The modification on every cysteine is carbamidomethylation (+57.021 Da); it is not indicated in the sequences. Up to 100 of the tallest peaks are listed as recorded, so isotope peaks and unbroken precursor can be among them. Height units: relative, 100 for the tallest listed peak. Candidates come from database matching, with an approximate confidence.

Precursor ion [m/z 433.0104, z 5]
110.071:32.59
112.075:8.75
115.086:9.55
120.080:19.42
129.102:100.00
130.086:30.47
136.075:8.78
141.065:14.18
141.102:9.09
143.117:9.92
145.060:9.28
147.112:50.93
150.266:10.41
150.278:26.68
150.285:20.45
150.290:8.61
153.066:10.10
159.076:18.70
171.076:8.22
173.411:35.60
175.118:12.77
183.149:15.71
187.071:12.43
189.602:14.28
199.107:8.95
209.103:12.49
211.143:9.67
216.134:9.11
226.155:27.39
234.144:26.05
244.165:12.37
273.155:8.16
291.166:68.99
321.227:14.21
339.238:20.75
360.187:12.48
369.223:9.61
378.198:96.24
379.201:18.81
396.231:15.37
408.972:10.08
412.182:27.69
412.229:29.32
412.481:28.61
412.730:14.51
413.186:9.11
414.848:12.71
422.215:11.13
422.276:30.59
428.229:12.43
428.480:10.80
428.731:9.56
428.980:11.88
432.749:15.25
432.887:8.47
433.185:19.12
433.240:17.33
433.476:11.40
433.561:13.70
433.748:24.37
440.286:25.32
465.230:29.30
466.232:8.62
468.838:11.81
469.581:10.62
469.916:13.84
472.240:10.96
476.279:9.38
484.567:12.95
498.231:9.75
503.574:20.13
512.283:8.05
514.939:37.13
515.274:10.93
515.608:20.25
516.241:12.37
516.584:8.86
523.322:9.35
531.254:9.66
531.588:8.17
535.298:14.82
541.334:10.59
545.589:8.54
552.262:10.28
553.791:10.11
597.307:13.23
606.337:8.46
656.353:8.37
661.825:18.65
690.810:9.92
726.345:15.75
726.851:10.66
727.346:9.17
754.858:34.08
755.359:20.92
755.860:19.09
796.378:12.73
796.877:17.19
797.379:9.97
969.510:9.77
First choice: KPLTTSGFHHSEEGTSSSGSK
Probability correct: 99%
Chemical formula: C90H141N27O35 | Mass error: +3.4 ppm | Share of listed intensity explained: 56% | Bonds covered: 16 of 20 | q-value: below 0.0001 | Taxon: Homo sapiens | Measured neutral mass: 2160.016 Da | Order taken from the database: K1-P2, S6-H9
Labelled peaks:
ion	m/z
y1 +K	147.112
y2 +S	234.144
y3 +G	291.166
y4 +S	378.198
y4++	189.602
y5 +S	465.230
y6 +S	552.262
b2 +KP	226.155
b3 +L	339.238
b4 +T	440.286
b5 +T	541.334
b9	969.510
b10++ +H	553.791
b11++ +S	597.307
b12++ +E	661.825
b13++ +E	726.345
b13+++	484.567
b14++ +G	754.858
b14+++	503.574
y1-H2O	129.102
y1-NH3	130.086
y2-H2O	216.134
y3-H2O	273.155
y4-H2O	360.187
b3-H2O	321.227
b4-H2O	422.276
b5-H2O	523.322
b15-H2O++	796.378
GT-H2O internal	141.065
SG internal	145.060
GT internal	159.076
PL-CO internal	183.149
EG internal	187.071
PL internal	211.143
imm(H)	110.071
imm(F)	120.080
y4 M+1	379.201
y5 M+1	466.232
b13++ M+1	726.851
b14++ M+1	755.359
b14++ M+2	755.860
b15-H2O++ M+1	796.877
b15-H2O++ M+2	797.379

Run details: The sample analysed here came from Homo sapiens. The protease used was trypsin. Instrument: Orbitrap Fusion, HCD.